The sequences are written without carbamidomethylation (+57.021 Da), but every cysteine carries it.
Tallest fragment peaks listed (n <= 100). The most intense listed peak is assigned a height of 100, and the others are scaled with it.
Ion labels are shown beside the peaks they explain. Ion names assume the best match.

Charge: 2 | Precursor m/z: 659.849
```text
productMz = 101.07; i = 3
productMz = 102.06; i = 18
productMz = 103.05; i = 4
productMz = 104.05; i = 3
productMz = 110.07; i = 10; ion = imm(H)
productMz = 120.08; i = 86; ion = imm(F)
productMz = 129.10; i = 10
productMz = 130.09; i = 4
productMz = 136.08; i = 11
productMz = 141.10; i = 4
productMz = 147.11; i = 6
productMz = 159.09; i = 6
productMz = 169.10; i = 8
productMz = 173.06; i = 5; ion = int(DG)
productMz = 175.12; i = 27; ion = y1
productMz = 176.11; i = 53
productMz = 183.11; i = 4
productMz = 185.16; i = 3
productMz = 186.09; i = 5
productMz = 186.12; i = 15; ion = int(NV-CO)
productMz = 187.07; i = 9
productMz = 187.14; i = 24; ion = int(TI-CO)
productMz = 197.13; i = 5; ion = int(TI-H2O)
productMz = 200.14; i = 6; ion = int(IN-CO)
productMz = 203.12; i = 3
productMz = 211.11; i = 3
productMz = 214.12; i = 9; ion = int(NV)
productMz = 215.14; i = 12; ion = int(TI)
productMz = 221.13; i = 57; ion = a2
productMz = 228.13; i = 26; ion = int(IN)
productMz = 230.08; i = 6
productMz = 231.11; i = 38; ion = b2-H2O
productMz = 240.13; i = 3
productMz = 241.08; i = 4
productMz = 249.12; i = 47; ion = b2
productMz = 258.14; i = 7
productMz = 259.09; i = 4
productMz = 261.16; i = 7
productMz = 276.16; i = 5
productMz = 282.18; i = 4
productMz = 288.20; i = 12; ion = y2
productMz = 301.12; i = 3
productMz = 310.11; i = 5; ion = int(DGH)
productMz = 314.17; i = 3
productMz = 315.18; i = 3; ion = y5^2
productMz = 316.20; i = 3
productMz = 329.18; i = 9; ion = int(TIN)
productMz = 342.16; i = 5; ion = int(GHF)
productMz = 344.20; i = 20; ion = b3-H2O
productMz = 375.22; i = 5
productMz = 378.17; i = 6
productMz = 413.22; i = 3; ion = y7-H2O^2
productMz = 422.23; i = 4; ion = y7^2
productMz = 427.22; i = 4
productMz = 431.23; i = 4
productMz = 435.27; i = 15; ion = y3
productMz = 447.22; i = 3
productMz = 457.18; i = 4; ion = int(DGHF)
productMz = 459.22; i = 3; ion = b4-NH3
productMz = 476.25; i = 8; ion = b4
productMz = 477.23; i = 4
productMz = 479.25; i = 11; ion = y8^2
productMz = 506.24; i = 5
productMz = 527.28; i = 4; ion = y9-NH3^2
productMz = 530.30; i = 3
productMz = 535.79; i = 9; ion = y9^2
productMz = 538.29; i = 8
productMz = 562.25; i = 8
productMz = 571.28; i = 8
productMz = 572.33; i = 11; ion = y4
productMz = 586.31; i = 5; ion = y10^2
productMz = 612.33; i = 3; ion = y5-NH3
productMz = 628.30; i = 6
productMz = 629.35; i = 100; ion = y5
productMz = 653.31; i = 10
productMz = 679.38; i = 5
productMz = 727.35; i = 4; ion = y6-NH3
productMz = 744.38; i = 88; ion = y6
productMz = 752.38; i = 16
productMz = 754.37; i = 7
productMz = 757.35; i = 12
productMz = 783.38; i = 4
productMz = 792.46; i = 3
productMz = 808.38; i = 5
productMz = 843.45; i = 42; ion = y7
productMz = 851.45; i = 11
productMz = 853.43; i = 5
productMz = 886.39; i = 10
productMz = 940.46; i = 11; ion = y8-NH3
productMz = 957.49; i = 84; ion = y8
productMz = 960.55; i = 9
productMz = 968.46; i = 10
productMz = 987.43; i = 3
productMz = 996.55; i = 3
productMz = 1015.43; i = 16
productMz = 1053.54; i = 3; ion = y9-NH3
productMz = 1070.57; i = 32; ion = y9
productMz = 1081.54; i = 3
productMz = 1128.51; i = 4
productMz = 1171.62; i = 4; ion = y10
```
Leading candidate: FTINVDGHFLR
Estimated probability: 99%
Elemental formula: C61H91N17O16
Theoretical neutral mass: 1317.6830 Da
Bond coverage: 10 of 10
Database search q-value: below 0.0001
From protein: Carboxylesterase 2b (ces2b, A0A8P4GEB0)
Position in protein: 307-317
Organism: Dicentrarchus labrax
Observed mass: 1317.683 Da
Likely interfering peptide: LRGEDGEEELVVDYVEK/3 at m/z 660.32, with y1 147.11, y2 276.16, y3 375.22, y4 538.29, b5 571.28, b6 628.30, y5 653.31, y6 752.38, b7 757.35, y7 851.45, b8 886.39, b9 1015.43, b10 1128.51

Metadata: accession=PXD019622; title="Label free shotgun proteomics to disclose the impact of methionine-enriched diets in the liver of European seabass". The sample comes from Dicentrarchus labrax. The sample: material: liver; time: 85 days of feeding. The digesting enzyme was trypsin. Spectra were acquired on Q Exactive.